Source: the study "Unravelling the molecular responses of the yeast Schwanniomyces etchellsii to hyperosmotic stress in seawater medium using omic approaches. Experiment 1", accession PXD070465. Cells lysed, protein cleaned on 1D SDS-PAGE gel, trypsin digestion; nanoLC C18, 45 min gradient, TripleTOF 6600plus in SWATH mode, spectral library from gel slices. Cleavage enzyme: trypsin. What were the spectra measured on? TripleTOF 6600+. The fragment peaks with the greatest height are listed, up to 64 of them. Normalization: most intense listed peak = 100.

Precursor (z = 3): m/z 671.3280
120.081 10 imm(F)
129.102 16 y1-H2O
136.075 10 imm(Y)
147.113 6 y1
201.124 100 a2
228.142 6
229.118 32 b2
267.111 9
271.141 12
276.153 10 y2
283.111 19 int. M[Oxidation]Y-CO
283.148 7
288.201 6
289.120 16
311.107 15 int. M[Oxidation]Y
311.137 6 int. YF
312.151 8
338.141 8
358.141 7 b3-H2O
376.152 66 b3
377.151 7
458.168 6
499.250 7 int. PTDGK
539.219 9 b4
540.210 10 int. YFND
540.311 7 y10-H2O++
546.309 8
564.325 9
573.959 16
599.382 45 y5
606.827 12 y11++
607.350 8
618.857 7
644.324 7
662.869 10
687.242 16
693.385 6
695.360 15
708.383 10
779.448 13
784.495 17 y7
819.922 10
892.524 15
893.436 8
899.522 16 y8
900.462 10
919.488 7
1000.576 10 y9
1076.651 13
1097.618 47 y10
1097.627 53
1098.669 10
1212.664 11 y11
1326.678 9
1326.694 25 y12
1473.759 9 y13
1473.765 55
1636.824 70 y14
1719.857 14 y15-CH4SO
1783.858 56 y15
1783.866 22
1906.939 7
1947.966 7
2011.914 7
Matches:
#1 DIM[Oxidation]YFNDPTDGKPLLEK	confident, 99%
PTMs: oxidation on M3 | Matched intensity: 60% | Observed mass: 2010.962 Da | Order taken from the database: D1-I2, G11-K12, P13-L15